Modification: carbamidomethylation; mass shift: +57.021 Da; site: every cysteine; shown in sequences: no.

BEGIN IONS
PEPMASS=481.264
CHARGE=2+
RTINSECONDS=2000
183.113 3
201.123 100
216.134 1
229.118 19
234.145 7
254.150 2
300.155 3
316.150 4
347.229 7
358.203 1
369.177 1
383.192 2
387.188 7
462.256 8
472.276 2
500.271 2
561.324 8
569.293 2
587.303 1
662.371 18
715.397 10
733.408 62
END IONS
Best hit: DIATVDLSK
Conf.: very high
Other candidates: none
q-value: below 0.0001
Source protein: Putative UPF0619 GPI-anchored membrane protein (CTHT_0072360, G0SFW3)
Protein positions: 66-74
Species: Chaetomium thermophilum
Neutral mass: 960.513 Da
Stretches of unproven order: D1-I2, S8-K9
Peak annotations: 201.123: a2, 216.134: y2-H2O, 229.118: b2, 234.145: y2, 300.155: b3, 316.150: int TVD, 347.229: y3, 358.203: y7-H2O^2+, 383.192: b4-H2O, 387.188: int ATVD, 462.256: y4, 472.276: a5, 500.271: b5, 561.324: y5, 662.371: y6, 715.397: y7-H2O, 733.408: y7

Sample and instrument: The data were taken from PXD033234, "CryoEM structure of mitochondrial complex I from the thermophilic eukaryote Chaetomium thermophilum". The sample material stems from Thermochaetoides thermophila. Sample details: material: purified mitochondrial complex I. Proteolytic enzyme: trypsin. Tandem mass spectra were obtained on Orbitrap Fusion Lumos by means of HCD fragmentation.